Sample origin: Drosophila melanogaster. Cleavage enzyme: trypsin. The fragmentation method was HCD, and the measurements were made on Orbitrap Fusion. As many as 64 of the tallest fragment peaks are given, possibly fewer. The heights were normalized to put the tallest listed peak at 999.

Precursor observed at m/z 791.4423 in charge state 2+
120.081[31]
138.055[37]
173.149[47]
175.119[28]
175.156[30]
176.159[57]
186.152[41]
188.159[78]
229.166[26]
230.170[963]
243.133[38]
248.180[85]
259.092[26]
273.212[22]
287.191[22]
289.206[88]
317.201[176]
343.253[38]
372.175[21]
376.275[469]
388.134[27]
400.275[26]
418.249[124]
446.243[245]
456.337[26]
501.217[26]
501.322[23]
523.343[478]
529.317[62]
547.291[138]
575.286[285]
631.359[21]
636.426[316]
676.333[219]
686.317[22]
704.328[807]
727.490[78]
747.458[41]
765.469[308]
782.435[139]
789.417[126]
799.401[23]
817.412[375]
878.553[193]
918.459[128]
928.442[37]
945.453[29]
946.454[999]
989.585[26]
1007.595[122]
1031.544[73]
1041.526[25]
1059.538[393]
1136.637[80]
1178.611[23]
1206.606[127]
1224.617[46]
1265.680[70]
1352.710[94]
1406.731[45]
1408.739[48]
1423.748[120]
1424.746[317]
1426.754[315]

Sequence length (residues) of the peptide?
It has 9 residues.

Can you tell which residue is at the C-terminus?
K (lysine).

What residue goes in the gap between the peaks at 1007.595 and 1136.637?
Peak-to-peak difference 129.042; matches glutamate (E), residue mass 129.043.

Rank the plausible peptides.
[TMT6plex]-SEEEIEIFK[TMT6plex]
Match probability: 0.99

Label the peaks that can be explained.
imm(F) 120.081
cleaved tag 230.170
internal EI 243.133
internal EE 259.092
a(1) 289.206
b(1) 317.201
internal EEI 372.175
y(1) 376.275
internal EEE 388.134
a(2) 418.249
b(2) 446.243
internal EEEI 501.217
y(2) 523.343
a(3) 547.291
b(3) 575.286
y(3) 636.426
a(4) 676.333
b(4)-H2O 686.317
b(4) 704.328
y(4)-H2O 747.458
y(4) 765.469
p-H2O^2 782.435
a(5) 789.417
b(5)-H2O 799.401
b(5) 817.412
y(5) 878.553
a(6) 918.459
b(6)-H2O 928.442
b(6) 946.454
y(6)-H2O 989.585
y(6) 1007.595
a(7) 1031.544
b(7)-H2O 1041.526
b(7) 1059.538
y(7) 1136.637
a(8) 1178.611
b(8) 1206.606
y(8) 1265.680

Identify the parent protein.
ATP-dependent helicase brm (brm, P25439), residues 1295 to 1303.

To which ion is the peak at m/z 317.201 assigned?
m/z 317.201 = b(1); the first residue (S), charge 1+.

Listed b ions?
b1, b2, b3, b4, b5, b6, b7 and b8.

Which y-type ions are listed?
y1, y2, y3, y4, y5, y6, y7 and y8.